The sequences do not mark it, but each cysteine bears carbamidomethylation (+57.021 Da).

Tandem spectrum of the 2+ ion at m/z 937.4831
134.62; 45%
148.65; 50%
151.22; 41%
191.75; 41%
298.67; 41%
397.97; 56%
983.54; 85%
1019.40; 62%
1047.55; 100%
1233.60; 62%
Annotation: y9-CH4SO+ = 983.54; y9+ = 1047.55; y11+ = 1233.60
Candidates:
1. LQQSAIDAPDILSM(ox)EVK: 60%
2. something unlisted: 40%
Observed mass: 1872.952 Da

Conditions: This one is from Candidatus Nitrosocaldus cavascurensis. Sample details: material: cell membrane fraction; medium: freshwater medium with 1 mM ammonium chloride and 1 mM pyruvate; setting: bioreactor batch culture at 68 °C, pH 7.0; extract: n-dodecyl-beta-D-maltoside solubilized membrane proteins, blue-native PAGE gel bands. The protease here was trypsin. The experiment used Q Exactive HF as its mass spectrometer. These are deconvoluted peaks, so an ion of higher charge, the precursor included, can appear at its 1+ m/z.